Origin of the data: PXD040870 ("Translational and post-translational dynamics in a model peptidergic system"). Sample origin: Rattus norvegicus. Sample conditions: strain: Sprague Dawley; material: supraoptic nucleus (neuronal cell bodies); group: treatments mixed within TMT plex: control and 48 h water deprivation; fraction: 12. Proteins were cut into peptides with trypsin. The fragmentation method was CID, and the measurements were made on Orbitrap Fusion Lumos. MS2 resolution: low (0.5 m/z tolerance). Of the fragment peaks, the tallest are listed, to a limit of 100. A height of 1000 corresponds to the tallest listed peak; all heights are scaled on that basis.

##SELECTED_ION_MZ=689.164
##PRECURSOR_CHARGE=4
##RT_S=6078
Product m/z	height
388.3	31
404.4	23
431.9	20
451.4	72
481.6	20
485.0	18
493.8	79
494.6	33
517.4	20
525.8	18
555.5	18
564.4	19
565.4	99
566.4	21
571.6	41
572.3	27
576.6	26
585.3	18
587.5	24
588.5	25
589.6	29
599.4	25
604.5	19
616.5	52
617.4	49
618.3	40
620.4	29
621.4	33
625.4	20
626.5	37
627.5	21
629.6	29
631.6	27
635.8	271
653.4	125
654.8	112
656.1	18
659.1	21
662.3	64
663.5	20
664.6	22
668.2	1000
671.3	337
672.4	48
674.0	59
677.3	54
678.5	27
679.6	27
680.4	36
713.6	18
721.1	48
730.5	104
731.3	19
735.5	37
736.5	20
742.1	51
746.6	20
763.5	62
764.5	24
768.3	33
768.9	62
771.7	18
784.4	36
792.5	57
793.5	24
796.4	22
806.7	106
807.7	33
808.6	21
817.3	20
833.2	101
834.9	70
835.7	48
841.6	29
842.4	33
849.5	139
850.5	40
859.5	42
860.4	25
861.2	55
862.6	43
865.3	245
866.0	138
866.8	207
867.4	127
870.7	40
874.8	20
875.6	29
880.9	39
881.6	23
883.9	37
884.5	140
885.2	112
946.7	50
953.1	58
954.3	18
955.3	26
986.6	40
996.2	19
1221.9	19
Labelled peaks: 451.4 (y1), 565.4 (y2), 735.5 (y4), 792.5 (y5), 849.5 (y6), 986.6 (y7), 404.4 (b1), 517.4 (b2), 616.5 (b3), 763.5 (b4), 862.6 (b5), 806.7 (b9++), 884.5 (b11++), 654.8 (b13+++), 730.5 (b16+++), 588.5 (a3), 668.2 (b14-H2O+++ or b14-NH3+++), 566.4 (y2 isotope), 736.5 (y4 isotope), 764.5 (b4 isotope), 793.5 (y5 isotope), 850.5 (y6 isotope)
Proposed sequence: [TMTpro]-VLVFVMGK[TMTpro]EGVHGGGLNK[TMTpro]
How sure: 99%
Also possible: none found
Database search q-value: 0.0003 | Residues the ladder does not order: M6-E9, G10-V11, G15-L16